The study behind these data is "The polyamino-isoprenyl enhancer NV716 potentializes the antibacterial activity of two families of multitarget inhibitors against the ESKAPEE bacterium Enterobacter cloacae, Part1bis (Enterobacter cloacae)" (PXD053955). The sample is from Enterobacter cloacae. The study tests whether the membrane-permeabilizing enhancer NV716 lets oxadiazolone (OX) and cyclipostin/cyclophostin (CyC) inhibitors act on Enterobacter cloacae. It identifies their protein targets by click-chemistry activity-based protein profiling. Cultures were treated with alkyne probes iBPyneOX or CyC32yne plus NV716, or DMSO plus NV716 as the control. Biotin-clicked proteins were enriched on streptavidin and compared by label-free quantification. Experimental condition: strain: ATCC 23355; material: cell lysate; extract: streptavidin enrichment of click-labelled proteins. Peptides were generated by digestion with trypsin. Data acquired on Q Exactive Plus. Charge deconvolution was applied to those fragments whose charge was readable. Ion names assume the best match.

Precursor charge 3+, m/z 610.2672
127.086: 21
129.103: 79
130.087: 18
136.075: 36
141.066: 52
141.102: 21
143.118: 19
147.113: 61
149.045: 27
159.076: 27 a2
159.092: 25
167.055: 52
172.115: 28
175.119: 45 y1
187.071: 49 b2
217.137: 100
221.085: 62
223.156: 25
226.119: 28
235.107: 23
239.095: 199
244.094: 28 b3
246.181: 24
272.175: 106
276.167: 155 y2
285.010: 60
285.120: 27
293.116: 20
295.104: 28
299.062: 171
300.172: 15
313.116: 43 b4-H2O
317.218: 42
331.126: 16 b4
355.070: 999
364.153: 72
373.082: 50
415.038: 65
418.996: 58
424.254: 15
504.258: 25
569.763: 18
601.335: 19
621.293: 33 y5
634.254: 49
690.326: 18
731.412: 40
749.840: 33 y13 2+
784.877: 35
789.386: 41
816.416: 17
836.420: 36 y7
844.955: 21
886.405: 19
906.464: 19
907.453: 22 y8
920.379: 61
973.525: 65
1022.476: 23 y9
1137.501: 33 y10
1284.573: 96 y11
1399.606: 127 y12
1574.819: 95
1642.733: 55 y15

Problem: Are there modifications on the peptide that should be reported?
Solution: Yes (deamidation on N15).

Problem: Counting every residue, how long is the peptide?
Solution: The peptide is 17 residues long.

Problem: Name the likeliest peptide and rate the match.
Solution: ADGSVDFDDASKTEN(+0.98)TR
How sure: 98%